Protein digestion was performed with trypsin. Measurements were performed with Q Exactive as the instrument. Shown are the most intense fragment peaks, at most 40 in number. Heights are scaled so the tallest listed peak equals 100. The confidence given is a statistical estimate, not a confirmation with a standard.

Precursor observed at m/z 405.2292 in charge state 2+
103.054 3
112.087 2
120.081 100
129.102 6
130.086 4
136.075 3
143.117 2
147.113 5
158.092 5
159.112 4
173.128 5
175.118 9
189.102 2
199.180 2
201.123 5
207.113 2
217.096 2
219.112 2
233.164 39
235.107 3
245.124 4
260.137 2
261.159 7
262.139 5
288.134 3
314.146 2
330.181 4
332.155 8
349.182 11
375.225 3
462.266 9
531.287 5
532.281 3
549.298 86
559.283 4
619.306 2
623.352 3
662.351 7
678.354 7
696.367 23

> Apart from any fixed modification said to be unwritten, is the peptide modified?
Negative.

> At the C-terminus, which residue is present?
R = arginine.

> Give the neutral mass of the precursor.
Using (m/z − 1.00728) × 2, the mass is 808.444 Da.

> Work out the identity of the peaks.
y1 at 175.118, y3 at 349.182, y4 at 462.266, y5 at 549.298, y6 at 696.367, b2 at 261.159, y1-NH3 at 158.092, y2-NH3 at 245.124, y3-NH3 at 332.155, y5-H2O at 531.287, y6-H2O at 678.354, b3-H2O at 330.181, a2 at 233.164, int(SL-CO) at 173.128, int(SL) at 201.123, int(FS-CO) at 207.113, int(FS-H2O) at 217.096, int(FS) at 235.107, immonium R-NH3 at 112.087, immonium F at 120.081

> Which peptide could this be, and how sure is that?
LFSLSSR
Probability correct: 98%
Not ruled out: none

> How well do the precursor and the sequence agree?
Calculated m/z: 405.2294; error: -0.6 ppm.